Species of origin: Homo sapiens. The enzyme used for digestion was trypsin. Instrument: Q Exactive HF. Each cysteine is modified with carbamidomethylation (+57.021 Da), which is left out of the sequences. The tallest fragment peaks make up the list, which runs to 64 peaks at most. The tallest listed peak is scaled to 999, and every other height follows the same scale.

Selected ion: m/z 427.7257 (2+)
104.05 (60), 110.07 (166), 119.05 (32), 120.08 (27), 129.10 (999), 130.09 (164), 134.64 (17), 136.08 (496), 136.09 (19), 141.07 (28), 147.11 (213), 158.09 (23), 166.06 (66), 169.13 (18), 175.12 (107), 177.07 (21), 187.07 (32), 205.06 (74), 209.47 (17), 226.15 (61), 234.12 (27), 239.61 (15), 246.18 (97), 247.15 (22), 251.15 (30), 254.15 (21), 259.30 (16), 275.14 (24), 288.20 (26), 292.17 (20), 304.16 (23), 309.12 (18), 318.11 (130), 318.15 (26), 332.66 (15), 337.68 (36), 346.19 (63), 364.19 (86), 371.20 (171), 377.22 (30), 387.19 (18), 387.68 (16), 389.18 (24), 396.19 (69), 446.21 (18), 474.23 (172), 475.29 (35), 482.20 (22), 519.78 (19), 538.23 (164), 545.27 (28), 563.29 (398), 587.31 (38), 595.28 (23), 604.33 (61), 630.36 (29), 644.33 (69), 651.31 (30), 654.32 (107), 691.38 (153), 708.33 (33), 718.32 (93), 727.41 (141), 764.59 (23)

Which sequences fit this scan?
YKGEMVK
ID confidence: 95%

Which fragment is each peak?
imm. M 104.05, y1-H2O 129.10, y1-NH3 130.09, imm. Y 136.08, y1 147.11, y2 246.18, b2-NH3 275.14, b2 292.17, int. GEM 318.11, y6-NH3(2+) 337.68, y6(2+) 346.19, y3 377.22, int. KGEM 446.21, y5-H2O 545.27, y5 563.29, y6 691.38, b6 708.33